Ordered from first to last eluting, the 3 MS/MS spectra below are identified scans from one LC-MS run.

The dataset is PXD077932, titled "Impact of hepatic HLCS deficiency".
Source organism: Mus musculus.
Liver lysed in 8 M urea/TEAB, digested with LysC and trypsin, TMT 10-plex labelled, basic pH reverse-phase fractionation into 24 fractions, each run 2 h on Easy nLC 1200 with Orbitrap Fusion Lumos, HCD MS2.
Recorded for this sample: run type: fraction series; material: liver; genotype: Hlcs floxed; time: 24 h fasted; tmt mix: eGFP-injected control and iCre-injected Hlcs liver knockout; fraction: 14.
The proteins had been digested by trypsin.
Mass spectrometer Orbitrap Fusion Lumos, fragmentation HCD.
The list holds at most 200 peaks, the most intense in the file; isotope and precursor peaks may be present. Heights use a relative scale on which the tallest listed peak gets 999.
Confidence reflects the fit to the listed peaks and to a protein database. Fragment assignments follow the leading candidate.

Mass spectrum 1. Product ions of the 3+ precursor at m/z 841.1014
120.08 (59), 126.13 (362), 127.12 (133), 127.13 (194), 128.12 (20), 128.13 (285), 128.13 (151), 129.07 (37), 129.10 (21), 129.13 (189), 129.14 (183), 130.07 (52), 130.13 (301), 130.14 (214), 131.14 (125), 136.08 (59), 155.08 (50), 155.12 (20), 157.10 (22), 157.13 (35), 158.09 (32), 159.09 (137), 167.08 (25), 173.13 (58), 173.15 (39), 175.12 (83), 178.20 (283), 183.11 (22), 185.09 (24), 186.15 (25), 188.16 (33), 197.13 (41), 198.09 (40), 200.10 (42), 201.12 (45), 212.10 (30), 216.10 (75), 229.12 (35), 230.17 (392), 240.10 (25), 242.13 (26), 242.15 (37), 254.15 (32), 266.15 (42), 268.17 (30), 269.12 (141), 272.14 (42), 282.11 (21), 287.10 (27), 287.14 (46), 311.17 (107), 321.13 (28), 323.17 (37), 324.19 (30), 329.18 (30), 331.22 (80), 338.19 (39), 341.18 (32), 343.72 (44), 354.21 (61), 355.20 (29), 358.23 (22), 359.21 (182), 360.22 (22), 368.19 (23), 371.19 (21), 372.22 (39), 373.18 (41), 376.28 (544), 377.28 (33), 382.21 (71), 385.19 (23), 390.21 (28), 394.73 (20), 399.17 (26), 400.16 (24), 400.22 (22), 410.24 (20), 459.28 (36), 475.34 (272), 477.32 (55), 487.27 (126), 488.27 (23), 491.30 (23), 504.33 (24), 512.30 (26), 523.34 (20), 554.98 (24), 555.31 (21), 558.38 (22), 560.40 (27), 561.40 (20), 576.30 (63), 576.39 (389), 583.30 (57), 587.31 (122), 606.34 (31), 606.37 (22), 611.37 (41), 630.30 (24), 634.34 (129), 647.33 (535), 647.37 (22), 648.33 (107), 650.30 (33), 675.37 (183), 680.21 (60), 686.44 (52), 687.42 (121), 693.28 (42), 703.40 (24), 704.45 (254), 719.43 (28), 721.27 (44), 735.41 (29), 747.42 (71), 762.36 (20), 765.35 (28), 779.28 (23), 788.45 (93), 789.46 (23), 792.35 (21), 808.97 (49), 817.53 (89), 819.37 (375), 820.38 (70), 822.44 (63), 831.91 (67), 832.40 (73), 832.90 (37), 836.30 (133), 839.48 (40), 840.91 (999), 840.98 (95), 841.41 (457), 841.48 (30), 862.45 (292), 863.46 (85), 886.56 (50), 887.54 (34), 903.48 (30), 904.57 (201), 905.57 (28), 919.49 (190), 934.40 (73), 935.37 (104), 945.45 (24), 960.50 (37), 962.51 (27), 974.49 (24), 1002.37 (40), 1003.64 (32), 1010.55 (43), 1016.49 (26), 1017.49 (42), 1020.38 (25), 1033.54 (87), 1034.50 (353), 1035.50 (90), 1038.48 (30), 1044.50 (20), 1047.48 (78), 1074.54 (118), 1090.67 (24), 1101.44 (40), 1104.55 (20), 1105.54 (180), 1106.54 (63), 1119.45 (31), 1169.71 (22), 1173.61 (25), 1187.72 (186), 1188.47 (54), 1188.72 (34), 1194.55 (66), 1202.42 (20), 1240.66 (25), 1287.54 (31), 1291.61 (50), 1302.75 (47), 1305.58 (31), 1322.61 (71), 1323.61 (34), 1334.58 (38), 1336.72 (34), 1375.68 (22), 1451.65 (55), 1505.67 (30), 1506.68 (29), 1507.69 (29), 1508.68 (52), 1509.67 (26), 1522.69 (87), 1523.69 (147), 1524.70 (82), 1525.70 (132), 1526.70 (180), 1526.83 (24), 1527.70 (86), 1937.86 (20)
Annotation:
  376.28 y1 +K(tmt)
  477.32 y2 +T
  606.37 y3 +E
  735.41 y4 +E
  822.44 y5 +S
  919.49 y6 +P
  1033.54 y7 +N
  358.23 b2 +(tmt)-GA
  576.30 b4 +M(ox)A
  675.37 b5 +V
  788.45 b6 +I
  903.48 b7 +D
  960.50 b8 +G
  1074.54 b9 +N
  1173.61 b10 +V
  1375.68 b12 +MA
  512.30 b4-64
  611.37 b5-64
  839.48 b7-64
  1010.55 b9-64
  1240.66 b11-64
  230.17 intact tag
  126.13 reporter
  127.12 reporter
  127.13 reporter
  128.12 reporter
  128.13 reporter
  128.13 reporter
  129.13 reporter
  129.14 reporter
  130.13 reporter
  130.14 reporter
  131.14 reporter
  377.28 y1 isotope
  789.46 b6 isotope
First choice: (tmt)-GAM(ox)AVIDGNVMAINPSEETK(tmt) (0.90)
Modifications: a TMT 6/10/11-plex tag on the N-terminus, oxidation on M3 and a TMT 6/10/11-plex tag on K20
Bond coverage: 16 of 19
Species: Mus musculus
Order taken from the database: G1-A2, M3-A4, M11-A12

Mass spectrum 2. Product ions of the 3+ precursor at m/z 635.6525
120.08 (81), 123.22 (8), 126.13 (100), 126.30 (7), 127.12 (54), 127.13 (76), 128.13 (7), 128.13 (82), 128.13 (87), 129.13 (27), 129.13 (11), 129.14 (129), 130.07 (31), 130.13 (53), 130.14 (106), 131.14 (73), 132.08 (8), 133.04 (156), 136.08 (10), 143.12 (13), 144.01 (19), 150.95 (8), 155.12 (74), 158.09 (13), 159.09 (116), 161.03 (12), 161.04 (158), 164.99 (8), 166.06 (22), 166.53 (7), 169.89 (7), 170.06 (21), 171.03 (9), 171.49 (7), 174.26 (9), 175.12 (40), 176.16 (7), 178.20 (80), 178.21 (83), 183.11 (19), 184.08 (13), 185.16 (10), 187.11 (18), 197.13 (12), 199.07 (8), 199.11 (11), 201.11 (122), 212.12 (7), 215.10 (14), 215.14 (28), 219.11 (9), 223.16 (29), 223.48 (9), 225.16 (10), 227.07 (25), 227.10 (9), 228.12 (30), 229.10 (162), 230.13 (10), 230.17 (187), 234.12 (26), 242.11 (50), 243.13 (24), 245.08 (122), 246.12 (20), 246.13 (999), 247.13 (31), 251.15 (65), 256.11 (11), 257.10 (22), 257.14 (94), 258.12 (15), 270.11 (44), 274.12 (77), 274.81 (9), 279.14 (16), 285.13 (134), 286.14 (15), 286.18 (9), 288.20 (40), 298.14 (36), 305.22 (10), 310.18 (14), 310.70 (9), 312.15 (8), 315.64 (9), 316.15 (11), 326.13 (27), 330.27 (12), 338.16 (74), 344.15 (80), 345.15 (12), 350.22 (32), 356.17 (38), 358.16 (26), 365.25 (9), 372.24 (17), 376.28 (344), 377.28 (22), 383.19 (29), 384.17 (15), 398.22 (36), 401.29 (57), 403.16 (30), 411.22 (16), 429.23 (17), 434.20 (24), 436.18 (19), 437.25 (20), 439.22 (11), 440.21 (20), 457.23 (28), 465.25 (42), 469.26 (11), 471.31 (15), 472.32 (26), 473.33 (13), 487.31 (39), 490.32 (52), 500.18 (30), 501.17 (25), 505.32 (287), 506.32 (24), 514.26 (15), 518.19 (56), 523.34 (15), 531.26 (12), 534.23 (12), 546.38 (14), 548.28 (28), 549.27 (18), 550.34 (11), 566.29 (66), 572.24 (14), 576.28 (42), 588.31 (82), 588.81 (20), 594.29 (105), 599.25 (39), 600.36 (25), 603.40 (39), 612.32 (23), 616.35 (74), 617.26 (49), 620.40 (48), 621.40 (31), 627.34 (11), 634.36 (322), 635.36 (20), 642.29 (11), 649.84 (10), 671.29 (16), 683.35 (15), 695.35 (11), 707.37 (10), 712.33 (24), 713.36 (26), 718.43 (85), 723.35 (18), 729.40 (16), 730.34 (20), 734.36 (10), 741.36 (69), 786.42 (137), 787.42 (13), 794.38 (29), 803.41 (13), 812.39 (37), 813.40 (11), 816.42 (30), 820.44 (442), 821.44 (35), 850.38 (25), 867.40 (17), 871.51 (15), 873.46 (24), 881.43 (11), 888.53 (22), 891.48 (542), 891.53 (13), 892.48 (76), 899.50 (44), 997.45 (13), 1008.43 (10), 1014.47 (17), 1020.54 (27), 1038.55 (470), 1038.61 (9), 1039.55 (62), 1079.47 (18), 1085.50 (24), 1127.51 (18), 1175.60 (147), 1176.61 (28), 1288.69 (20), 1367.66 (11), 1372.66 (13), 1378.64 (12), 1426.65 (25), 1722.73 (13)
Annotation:
  376.28 y1 +K(tmt)
  505.32 y2 +E
  820.44 y4 +WE
  891.48 y5 +A
  1038.55 y6 +F
  1175.60 y7 +H
  588.31 y7^2
  1288.69 y8 +I
  816.42 y11^2 +EDV
  274.12 b2 +C(cam)I
  403.16 b3 +E
  518.19 b4 +D
  617.26 b5 +V
  730.34 b6 +I
  867.40 b7 +H
  434.20 b7^2
  1014.47 b8 +F
  1085.50 b9 +A
  487.31 y2-18
  616.35 y3-18
  803.41 y4-17
  873.46 y5-18
  1020.54 y6-18
  256.11 b2-18
  500.18 b4-18
  599.25 b5-18
  712.33 b6-18
  133.04 a1
  246.13 a2
  187.11 int(DV-28)
  215.10 int(DV)
  215.14 int(IE-28)
  219.11 int(FA)
  223.16 int(IH-28)
  227.07 int(ED-18)
  230.13 int(AW-28)
  243.13 int(IE)
  245.08 int(ED)
  251.15 int(IH)
  257.14 int(HF-28)
  258.12 int(AW)
  285.13 int(HF)
  326.13 int(EDV-18)
  344.15 int(EDV)
  350.22 int(VIH)
  356.17 int(HFA)
  358.16 int(IED)
  398.22 int(IHF)
  457.23 int(IEDV)
  465.25 int(DVIH)
  469.26 int(IHFA)
  534.23 int(FAWE)
  120.08 imm. F
  159.09 imm. W
  230.17 intact tag
  126.13 reporter
  127.12 reporter
  127.13 reporter
  128.13 reporter
  128.13 reporter
  128.13 reporter
  129.13 reporter
  129.13 reporter
  129.14 reporter
  130.13 reporter
  130.14 reporter
  131.14 reporter
  247.13 a2 isotope
  286.14 int(HF) isotope
  345.15 int(EDV) isotope
  377.28 y1 isotope
  506.32 y2 isotope
  588.81 y7^2 isotope
  821.44 y4 isotope
  892.48 y5 isotope
  1039.55 y6 isotope
  1176.61 y7 isotope
First choice: C(cam)IEDVIHFAWEEK(tmt) (0.99)
Modifications: carbamidomethylation on C1 and a TMT 6/10/11-plex tag on K13
Bond coverage: 10 of 12
Species: Mus musculus
Order taken from the database: C1-I2, W10-E11

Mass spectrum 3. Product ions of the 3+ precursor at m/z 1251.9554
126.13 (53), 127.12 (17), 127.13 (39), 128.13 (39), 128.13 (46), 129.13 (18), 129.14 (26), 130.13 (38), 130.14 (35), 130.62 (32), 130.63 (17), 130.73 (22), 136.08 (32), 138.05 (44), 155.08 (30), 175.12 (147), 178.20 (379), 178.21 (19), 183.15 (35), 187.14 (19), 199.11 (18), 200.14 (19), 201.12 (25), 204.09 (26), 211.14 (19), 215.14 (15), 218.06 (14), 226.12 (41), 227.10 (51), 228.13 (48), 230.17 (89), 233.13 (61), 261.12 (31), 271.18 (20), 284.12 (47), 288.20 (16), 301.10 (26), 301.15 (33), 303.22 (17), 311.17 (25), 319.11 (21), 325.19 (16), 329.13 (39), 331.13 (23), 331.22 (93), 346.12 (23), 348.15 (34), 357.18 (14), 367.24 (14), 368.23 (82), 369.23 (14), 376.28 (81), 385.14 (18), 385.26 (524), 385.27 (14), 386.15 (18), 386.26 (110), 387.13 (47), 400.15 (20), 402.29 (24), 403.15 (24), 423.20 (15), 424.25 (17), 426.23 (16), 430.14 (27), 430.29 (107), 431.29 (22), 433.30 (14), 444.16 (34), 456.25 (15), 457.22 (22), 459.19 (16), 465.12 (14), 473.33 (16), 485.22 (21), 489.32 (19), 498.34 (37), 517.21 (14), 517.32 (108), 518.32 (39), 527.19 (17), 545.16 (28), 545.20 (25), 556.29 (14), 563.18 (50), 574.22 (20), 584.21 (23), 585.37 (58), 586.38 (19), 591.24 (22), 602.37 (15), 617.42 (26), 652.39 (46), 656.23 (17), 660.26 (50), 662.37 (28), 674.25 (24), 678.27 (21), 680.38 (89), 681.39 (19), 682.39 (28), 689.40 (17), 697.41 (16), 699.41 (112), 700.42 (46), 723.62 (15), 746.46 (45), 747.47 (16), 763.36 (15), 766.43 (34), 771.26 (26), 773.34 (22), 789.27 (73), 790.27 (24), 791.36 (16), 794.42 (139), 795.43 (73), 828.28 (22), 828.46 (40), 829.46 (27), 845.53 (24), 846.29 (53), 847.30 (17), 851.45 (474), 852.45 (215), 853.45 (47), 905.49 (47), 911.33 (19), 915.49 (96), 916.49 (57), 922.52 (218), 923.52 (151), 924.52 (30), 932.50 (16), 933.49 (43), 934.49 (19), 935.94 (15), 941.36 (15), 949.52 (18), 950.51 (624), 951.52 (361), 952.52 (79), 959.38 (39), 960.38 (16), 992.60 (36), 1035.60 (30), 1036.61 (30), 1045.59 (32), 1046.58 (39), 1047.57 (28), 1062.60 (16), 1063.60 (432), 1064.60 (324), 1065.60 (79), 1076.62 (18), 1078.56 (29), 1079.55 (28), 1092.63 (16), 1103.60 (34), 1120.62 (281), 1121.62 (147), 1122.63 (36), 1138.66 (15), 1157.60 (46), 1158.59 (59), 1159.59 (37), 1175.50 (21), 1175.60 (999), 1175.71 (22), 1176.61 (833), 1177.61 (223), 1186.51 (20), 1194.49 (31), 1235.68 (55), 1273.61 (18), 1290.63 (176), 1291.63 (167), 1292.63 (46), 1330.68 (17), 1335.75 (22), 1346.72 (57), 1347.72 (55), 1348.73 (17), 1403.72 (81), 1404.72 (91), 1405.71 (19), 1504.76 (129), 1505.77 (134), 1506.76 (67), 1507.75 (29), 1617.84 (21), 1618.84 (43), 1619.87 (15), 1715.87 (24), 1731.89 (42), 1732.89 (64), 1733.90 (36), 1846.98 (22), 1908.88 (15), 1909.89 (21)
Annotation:
  175.12 y1 +R
  288.20 y2 +L
  385.26 y3 +P
  498.34 y4 +I
  585.37 y5 +S
  699.41 y6 +N
  828.46 y7 +E
  915.49 y8 +S
  1078.56 y9 +Y
  1175.60 y10 +P
  1290.63 y11 +D
  1403.72 y12 +L
  1504.76 y13 +T
  1617.84 y14 +L
  1731.89 y15 +N
  331.22 b1 +(tmt)-T
  430.29 b2 +V
  517.32 b3 +S
  680.38 b4 +Y
  794.42 b5 +N
  851.45 b6 +G
  950.51 b7 +V
  1063.60 b8 +L
  1120.62 b9 +G
  1346.72 b11 +PE
  1908.88 b16
  271.18 y2-17
  367.24 y3-18
  368.23 y3-17
  682.39 y6-17
  1157.60 y10-18
  1273.61 y11-17
  662.37 b4-18
  932.50 b7-18
  933.49 b7-17
  1045.59 b8-18
  1046.58 b8-17
  1103.60 b9-17
  303.22 a1
  402.29 a2
  489.32 a3
  652.39 a4
  766.43 a5
  922.52 a7
  1035.60 a8
  1092.63 a9
  155.08 int(GP)
  183.15 int(IP-28)
  187.14 int(LT-28)
  199.11 int(PE-28)
  200.14 int(IN-28)
  201.12 int(SI)
  211.14 int(IP)
  215.14 int(LT)
  218.06 int(C(cam)G)
  227.10 int(PE)
  228.13 int(IN)
  233.13 int(PY-28)
  261.12 int(PY)
  284.12 int(GPE)
  301.10 int(C(cam)GT-18)
  319.11 int(C(cam)GT)
  331.13 int(SEN)
  346.12 int(TED)
  348.15 int(PYS)
  387.13 int(PEC(cam))
  403.15 int(GTED)
  444.16 int(GPEC(cam))
  456.25 int(DINL)
  545.20 int(PEC(cam)GT)
  591.24 int(PYSEN)
  674.25 int(PEC(cam)GTE)
  678.27 int(PYSENS)
  136.08 imm. Y
  230.17 intact tag
  126.13 reporter
  127.12 reporter
  127.13 reporter
  128.13 reporter
  128.13 reporter
  129.13 reporter
  129.14 reporter
  130.13 reporter
  130.14 reporter
  369.23 y3-17 isotope
  386.26 y3 isotope
  431.29 b2 isotope
  518.32 b3 isotope
  586.38 y5 isotope
  681.39 b4 isotope
  700.42 y6 isotope
  795.43 b5 isotope
  829.46 y7 isotope
  852.45 b6 isotope
  853.45 b6 2nd isotope
  916.49 y8 isotope
  923.52 a7 isotope
  924.52 a7 2nd isotope
  934.49 b7-17 isotope
  951.52 b7 isotope
  952.52 b7 2nd isotope
  1036.61 a8 isotope
  1047.57 b8-17 isotope
  1064.60 b8 isotope
  1065.60 b8 2nd isotope
  1079.55 y9 isotope
  1121.62 b9 isotope
  1122.63 b9 2nd isotope
  1158.59 y10-18 isotope
  1159.59 y10-18 2nd isotope
  1176.61 y10 isotope
  1177.61 y10 2nd isotope
  1291.63 y11 isotope
  1292.63 y11 2nd isotope
  1347.72 b11 isotope
  1348.73 b11 2nd isotope
  1404.72 y12 isotope
  1405.71 y12 2nd isotope
  1505.77 y13 isotope
  1506.76 y13 2nd isotope
  1618.84 y14 isotope
  1732.89 y15 isotope
  1733.90 y15 2nd isotope
  1909.89 b16 isotope
First choice: (tmt)-TVSYNGVLGPEC(cam)GTEDINLTLDPYSENSIPLR selected as M+1 (0.98)
Modifications: a TMT 6/10/11-plex tag on the N-terminus and carbamidomethylation on C12
Bond coverage: 26 of 31
Species: Mus musculus
Order taken from the database: P10-E11, C12-D16